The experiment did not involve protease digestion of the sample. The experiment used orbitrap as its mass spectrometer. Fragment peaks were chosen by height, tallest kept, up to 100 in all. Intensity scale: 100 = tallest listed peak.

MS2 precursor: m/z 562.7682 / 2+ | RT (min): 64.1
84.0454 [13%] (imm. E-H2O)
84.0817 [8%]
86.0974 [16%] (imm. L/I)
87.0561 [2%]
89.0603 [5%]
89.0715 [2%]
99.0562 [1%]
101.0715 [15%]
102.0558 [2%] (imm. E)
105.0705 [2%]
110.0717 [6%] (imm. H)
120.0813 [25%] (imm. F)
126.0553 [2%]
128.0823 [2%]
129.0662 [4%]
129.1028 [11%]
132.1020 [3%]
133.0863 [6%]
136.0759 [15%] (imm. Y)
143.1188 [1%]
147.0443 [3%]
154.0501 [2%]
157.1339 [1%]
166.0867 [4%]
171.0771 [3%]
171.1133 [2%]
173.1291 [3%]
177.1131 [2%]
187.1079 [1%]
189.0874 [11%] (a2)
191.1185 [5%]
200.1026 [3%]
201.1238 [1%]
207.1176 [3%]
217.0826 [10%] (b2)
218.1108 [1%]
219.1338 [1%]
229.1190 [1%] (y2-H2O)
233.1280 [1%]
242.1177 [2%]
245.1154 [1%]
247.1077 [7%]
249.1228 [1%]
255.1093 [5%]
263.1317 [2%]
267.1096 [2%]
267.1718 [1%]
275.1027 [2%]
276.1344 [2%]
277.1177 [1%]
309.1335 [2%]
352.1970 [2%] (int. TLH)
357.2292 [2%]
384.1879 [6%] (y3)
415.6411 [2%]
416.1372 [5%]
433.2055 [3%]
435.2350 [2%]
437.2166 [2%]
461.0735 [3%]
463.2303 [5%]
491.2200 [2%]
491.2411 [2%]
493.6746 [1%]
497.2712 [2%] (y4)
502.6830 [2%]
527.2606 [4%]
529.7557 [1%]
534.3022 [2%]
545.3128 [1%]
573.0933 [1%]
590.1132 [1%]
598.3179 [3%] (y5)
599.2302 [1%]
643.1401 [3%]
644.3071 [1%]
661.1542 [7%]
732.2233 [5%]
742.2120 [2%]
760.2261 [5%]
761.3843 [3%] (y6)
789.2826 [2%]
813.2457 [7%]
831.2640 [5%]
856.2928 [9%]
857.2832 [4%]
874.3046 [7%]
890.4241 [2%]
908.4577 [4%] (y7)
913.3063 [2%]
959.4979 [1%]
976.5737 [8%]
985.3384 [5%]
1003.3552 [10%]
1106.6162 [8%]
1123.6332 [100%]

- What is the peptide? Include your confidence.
  * SEFYTLHEV [0.99]